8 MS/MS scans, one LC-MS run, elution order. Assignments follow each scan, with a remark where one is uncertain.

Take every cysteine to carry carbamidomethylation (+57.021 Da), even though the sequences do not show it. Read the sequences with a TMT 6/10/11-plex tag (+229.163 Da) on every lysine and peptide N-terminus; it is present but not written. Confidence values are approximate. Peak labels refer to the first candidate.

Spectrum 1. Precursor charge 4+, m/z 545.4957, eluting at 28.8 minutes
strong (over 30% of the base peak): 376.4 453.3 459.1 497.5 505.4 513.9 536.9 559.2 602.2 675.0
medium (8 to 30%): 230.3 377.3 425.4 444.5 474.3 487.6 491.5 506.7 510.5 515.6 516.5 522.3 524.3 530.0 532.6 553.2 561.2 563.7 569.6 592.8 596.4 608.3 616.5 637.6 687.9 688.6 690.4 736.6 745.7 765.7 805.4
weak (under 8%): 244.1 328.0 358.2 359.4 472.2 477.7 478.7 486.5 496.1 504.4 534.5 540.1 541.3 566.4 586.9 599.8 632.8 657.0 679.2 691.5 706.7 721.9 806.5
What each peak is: 376.4 (y1), 505.4 (y2), 637.6 (y9(2+)), 805.4 (b5), 745.7 (y11(2+)), 474.3 (b2), 690.4 (b4), 444.5 (y5(2+)), 377.3 (y1 iso1), 687.9 (y10(2+)), 691.5 (b4 iso1), 806.5 (b5 iso1)
Likeliest peptide: EDSEDTGELSESQEK plus a calcium ion in place of two protons (+37.947 Da), site not determined
Confidence in the match: 90%
Runners-up: none in contention
Neutral mass: 2177.954 Da

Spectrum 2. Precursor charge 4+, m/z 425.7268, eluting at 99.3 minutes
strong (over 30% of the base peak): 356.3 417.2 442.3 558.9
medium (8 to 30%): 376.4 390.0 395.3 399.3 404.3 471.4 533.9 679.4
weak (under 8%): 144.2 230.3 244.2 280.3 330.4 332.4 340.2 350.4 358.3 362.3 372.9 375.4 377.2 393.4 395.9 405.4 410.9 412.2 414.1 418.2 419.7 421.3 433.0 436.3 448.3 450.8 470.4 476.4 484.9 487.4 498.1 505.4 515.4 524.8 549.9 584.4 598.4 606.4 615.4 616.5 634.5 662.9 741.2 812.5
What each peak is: 558.9 (y7(2+)), 376.4 (y1), 533.9 (b7(2+)), 471.4 (b2), 505.4 (y2), 615.4 (y8(2+)), 358.3 (b1), 487.4 (y2-18), 598.4 (b8(2+)), 634.5 (y3), 377.2 (y1 iso1)
Likeliest peptide: QLLSELDEEK and a calcium ion in place of two protons (+37.947 Da), position not fixed by the fragments
Confidence in the match: 90%
Runners-up: none in contention
Neutral mass: 1698.878 Da

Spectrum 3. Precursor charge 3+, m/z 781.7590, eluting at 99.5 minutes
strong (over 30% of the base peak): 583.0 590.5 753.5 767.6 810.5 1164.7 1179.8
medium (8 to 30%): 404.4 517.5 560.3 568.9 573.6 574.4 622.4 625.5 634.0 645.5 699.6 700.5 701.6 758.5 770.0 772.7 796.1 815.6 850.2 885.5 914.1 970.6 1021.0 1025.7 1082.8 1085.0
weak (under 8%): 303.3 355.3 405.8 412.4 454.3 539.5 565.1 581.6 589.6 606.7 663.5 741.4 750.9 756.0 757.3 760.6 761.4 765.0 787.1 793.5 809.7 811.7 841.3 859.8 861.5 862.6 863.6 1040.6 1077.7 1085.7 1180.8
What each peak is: 590.5 (y13(2+)), 1179.8 (y13), 810.5 (b7), 1164.7 (b11), 767.6 (y17(2+)), 753.5 (b6), 583.0 (b11(2+)), 758.5 (y8), 850.2 (b17(2+)), 796.1 (y18(2+)), 970.6 (b20(2+)), 574.4 (y6), 645.5 (y7), 1085.0 (b23(2+)), 885.5 (b18(2+)), 815.6 (y9), 1082.8 (y12), 404.4 (y4), 634.0 (y14(2+)), 625.5 (b5), 914.1 (b19(2+)), 1025.7 (y11), 517.5 (y5), 622.4 (b12-18(2+)), 699.6 (b14-18(2+)), 787.1 (y18-18(2+)), 765.0 (b15(2+)), 756.0 (b15-18(2+)), 811.7 (b7 iso1), 1180.8 (y13 iso1), 303.3 (y3), 1077.7 (b10), 1040.6 (b22-18(2+))
Likeliest peptide: GPP[Oxidation]GAQGPP[Oxidation]GSPGPLGIAGLTGAR
Confidence in the match: 65%
Runners-up: none in contention
Neutral mass: 2342.255 Da

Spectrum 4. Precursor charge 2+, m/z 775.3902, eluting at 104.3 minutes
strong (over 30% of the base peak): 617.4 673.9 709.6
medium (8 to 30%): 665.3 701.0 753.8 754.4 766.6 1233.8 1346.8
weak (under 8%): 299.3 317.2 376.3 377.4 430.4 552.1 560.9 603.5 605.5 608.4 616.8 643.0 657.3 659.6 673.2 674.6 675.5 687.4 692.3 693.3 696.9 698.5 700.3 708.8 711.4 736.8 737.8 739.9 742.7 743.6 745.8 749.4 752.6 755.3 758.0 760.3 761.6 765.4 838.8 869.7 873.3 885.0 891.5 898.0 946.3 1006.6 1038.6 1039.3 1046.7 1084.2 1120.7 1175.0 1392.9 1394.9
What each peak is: 1233.8 (y11 or b9), 1346.8 (b10), 766.6 (precursor-18(2+)), 743.6 (b5-17), 603.5 (a4), 891.5 (b6)
Likeliest peptide: SLNSEMDNILAN
Confidence in the match: 85%
Runners-up: none in contention
PTMs: only the fixed ones | Error: +0.1 ppm | Bond coverage: 2 of 11 | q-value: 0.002 | Neutral mass: 1548.766 Da | Peptide ends: one end was not made by the enzyme

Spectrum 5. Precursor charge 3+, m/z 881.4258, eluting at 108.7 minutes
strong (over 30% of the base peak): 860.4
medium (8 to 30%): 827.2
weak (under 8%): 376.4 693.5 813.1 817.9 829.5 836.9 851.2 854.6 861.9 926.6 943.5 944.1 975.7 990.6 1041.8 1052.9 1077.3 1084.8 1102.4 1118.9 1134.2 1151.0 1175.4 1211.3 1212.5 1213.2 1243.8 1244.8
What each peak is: none made
Likeliest peptide: unidentified
Neutral mass: 2641.256 Da

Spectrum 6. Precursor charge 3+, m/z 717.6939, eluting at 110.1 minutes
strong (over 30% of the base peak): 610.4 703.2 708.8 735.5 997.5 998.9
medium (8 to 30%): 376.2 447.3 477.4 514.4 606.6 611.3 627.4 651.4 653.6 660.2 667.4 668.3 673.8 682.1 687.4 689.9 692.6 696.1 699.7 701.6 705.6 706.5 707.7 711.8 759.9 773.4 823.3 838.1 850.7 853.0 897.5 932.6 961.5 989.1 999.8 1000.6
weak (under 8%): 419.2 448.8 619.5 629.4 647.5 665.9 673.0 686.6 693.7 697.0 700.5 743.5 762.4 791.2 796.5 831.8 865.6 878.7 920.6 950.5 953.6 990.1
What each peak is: 708.8 (b11(2+)), 735.5 (y4), 703.2 (y10(2+)), 838.1 (b13(2+)), 651.4 (b10(2+)), 711.8 (precursor-18(3+)), 773.4 (b12(2+)), 477.4 (y2), 606.6 (y3), 376.2 (y1), 447.3 (b2), 853.0 (y13(2+)), 850.7 (y5), 796.5 (y12(2+)), 419.2 (a2), 647.5 (b4), 629.4 (b4-18)
Likeliest peptide: GCLSVGESFLDEETK and a sodium ion in place of a proton (+21.982 Da), position not fixed by the fragments
Confidence in the match: 90%
Runners-up: none in contention
Neutral mass: 2150.060 Da

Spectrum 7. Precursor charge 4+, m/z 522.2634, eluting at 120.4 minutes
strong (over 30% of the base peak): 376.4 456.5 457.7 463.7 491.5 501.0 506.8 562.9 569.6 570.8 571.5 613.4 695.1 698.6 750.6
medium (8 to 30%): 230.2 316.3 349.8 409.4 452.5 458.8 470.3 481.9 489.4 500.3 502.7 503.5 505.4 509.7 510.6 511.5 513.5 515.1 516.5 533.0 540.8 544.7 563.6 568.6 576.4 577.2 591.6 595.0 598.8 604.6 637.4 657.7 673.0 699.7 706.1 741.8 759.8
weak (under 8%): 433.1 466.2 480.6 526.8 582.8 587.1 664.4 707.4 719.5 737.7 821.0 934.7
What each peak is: 695.1 (y9(2+)), 613.4 (y8(2+)), 456.5 (b2), 698.6 (b4), 569.6 (b3), 562.9 (y7(2+)), 376.4 (y1), 491.5 (y2), 505.4 (y6(2+)), 699.7 (b4 iso1), 706.1 (b10-18(2+)), 481.9 (b6(2+))
Likeliest peptide: LLLEYTDTSYEDK with a calcium ion in place of two protons (+37.947 Da) (unlocalised)
Confidence in the match: 90%
Runners-up: none in contention
Neutral mass: 2085.024 Da

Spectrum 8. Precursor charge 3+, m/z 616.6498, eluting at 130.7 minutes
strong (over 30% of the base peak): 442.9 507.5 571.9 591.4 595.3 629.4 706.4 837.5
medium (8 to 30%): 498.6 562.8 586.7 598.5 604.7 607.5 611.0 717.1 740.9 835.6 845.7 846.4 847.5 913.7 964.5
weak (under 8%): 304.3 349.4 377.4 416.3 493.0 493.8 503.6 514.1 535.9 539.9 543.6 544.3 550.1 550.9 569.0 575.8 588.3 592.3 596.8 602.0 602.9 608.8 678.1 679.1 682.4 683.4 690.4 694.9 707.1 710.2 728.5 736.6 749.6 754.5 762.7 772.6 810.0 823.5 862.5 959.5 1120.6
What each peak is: 571.9 (y9(2+)), 706.4 (b4), 591.4 (b3), 837.5 (b12(2+)), 629.4 (y10(2+)), 507.5 (y8(2+)), 835.6 (b5), 562.8 (y9-18(2+)), 498.6 (y8-18(2+) or y4-17), 717.1 (b10(2+)), 611.0 (precursor-18(3+)), 749.6 (y6), 862.5 (y7), 493.8 (b6(2+)), 592.3 (b3 iso1), 736.6 (y12(2+)), 377.4 (b1), 416.3 (y3)
Likeliest peptide: FVDDEELAYVIQR + a sodium ion in place of a proton (+21.982 Da) (site open)
Confidence in the match: 90%
Runners-up: none in contention
Neutral mass: 1846.928 Da

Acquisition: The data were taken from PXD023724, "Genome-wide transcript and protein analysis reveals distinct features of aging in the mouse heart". Material from Mus musculus was analysed. Experimental condition: strain: Diversity Outbred; material: heart; mixed in run: 10 mice of ages 6, 12 and 18 months, both sexes. The proteins underwent trypsin digestion. Fragmentation by CID; spectra measured on Orbitrap Fusion. Fragment m/z values are accurate only to about 0.5.